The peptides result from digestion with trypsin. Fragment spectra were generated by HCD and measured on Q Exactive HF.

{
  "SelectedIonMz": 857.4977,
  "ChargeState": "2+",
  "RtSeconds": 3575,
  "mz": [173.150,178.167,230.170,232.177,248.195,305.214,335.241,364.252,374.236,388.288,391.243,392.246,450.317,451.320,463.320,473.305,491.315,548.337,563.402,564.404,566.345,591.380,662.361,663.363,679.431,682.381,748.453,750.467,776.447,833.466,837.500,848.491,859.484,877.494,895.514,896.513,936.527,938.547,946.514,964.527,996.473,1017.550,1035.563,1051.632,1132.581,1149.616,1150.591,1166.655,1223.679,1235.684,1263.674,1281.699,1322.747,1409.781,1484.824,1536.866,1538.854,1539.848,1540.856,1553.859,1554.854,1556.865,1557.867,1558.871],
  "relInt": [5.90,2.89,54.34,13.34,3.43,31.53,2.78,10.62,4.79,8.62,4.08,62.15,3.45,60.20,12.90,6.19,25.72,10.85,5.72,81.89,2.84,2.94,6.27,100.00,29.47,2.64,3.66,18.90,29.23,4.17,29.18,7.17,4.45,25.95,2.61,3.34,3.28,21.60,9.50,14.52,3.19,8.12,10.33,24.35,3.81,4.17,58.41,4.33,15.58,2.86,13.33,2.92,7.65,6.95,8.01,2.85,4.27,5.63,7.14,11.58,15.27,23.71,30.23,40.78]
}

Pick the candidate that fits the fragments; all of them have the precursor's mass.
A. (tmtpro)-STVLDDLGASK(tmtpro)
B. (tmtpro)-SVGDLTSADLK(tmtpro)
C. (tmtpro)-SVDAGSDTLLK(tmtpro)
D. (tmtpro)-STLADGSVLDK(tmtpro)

Result: B, (tmtpro)-SVGDLTSADLK(tmtpro).

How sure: firm
Peak assignments: 305.214 whole tag, 364.252 a(1), 392.246 b(1), 451.320 y(1), 463.320 a(2), 473.305 b(2)-H2O, 491.315 b(2), 548.337 b(3), 564.404 y(2), 663.363 b(4), 679.431 y(3), 748.453 a(5), 750.467 y(4), 776.447 b(5), 837.500 y(5), 848.491 p-H2O++, 859.484 b(6)-H2O, 877.494 b(6), 936.527 a(7), 938.547 y(6), 946.514 b(7)-H2O, 964.527 b(7), 1017.550 b(8)-H2O, 1035.563 b(8), 1051.632 y(7), 1132.581 b(9)-H2O, 1150.591 b(9), 1166.655 y(8), 1223.679 y(9), 1235.684 a(10), 1263.674 b(10), 1322.747 y(10)